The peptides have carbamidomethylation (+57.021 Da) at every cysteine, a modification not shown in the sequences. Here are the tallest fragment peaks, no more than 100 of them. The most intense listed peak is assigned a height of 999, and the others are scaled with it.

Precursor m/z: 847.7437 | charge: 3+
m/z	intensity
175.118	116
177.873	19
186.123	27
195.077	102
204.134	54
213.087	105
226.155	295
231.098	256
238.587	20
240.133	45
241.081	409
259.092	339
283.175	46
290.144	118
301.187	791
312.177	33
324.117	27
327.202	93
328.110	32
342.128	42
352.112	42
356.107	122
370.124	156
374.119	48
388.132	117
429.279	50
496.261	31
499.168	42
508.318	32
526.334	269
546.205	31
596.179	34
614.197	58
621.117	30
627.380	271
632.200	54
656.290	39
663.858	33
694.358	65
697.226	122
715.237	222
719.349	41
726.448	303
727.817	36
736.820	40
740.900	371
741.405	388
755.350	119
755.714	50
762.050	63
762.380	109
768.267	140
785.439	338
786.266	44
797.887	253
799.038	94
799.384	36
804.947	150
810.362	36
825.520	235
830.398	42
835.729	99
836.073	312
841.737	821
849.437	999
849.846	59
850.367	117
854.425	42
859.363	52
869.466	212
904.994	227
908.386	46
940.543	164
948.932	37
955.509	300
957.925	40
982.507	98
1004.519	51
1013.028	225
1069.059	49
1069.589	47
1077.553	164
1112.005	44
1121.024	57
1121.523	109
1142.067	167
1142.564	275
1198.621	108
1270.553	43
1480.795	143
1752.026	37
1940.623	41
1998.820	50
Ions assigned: y2-H2O = 186.123, y2 = 204.134, internal KP = 226.155, a2 = 231.098, b2-H2O = 241.081, b2 = 259.092, y3-H2O = 283.175, y3 = 301.187, internal TPK = 327.202, internal EED-H2O = 356.107, b3-H2O = 370.124, internal EED = 374.119, b3 = 388.132, y4 = 429.279, b4-H2O = 499.168, y5 = 526.334, b5-H2O = 614.197, y6 = 627.380, b5 = 632.200, internal PGKEED = 656.290, y12++ = 663.858, b6-H2O = 715.237, y7 = 726.448, b13-H2O++ = 727.817, b13++ = 736.820, y14++ = 740.900, y14++ isotope = 741.405, b7-H2O = 786.266, y15++ = 804.947, y8 = 825.520, parent-H2O+++ = 841.737, b15-H2O++ = 849.846, y16++ = 869.466, y17++ = 904.994, b16++ = 908.386, y9 = 940.543, b17-H2O++ = 948.932, y18++ = 955.509, b17++ = 957.925, y19-NH3++ = 1004.519, y19++ = 1013.028, y10 = 1069.589, y20++ = 1077.553, b20-H2O++ = 1112.005, b20++ = 1121.024, b20++ isotope = 1121.523, y21++ = 1142.067, y21++ isotope = 1142.564, y11 = 1198.621, y14 = 1480.795
Plausible peptides:
  EEEEDTAEKPGKEEDVVTPKPGK	firm
Modifications: none
Formula: C107H173N27O44
Mass error: -1.5 ppm
Matched intensity: 67%
Order not fixed by the main ion series: P10-G11, G22-K23

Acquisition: organism=Homo sapiens. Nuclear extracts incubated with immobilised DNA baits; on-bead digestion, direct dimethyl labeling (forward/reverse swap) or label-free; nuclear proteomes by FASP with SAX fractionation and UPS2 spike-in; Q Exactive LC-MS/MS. Recorded for this sample: strain: K562; treatment: none (nuclear proteome); extract: nuclear extract, FASP digest; method: label-free, SAX fractionation; fraction: SAX pH 4. The proteins had been digested by trypsin. Fragmented by HCD.